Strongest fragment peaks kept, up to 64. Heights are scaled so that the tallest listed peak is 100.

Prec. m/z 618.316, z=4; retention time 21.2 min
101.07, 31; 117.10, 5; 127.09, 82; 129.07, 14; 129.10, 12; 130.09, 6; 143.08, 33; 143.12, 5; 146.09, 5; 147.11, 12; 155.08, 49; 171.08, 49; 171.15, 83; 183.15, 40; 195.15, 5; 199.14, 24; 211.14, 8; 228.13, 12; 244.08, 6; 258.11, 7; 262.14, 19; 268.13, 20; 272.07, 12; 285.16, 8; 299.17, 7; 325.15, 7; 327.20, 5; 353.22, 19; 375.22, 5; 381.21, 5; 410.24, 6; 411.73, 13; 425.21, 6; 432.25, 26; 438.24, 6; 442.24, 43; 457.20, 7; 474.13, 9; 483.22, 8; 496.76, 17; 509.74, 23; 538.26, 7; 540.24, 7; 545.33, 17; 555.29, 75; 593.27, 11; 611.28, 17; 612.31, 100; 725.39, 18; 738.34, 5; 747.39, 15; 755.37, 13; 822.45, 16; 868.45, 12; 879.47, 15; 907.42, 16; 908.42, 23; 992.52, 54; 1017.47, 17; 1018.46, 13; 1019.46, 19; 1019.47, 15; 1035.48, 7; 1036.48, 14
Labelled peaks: 442.24 is y4, 555.29 is y5 +P(+15.99), 612.31 is y6 +G, 725.39 is y7 +I, 822.45 is y8 +P, 411.73 is y8++, 879.47 is y9 +G, 992.52 is y10 +P(+15.99), 496.76 is y10++, 155.08 is b2 +GP, 268.13 is b3 +P(+15.99), 325.15 is b4 +G, 483.22 is b6 +SA, 540.24 is b7 +G, 611.28 is b8 +A, 425.21 is y4-NH3, 538.26 is y5-NH3, 593.27 is b8-H2O, 127.09 is a2, 101.07 is AG-CO internal, 129.07 is AG internal, 143.08 is P(+15.99)G-CO internal, 171.08 is P(+15.99)G internal, 183.15 is PI-CO internal, 211.14 is PI internal, 228.13 is LN internal, 258.11 is P(+15.99)GS internal, 285.16 is GLN internal, 299.17 is P(+15.99)GK internal, 381.21 is LP(+15.99)GP internal, 438.24 is P(+15.99)GPIG internal, 457.20 is P(+15.99)GSAGA internal
Proposed sequence: GPP(+15.99)GSAGAP(+15.99)GKDGLNGLP(+15.99)GPIGP(+15.99)P(+15.99)GPR
Confidence in the match: about even, 60%
Not ruled out: none of these [about even, 40%]
Observed mass: 2469.235 Da

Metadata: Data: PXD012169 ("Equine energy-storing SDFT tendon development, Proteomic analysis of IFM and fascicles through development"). Sample source (organism): Equus caballus. Conditions of this sample: material: superficial digital flexor tendon fascicles. The digest was prepared with trypsin. Instrument used: Q Exactive.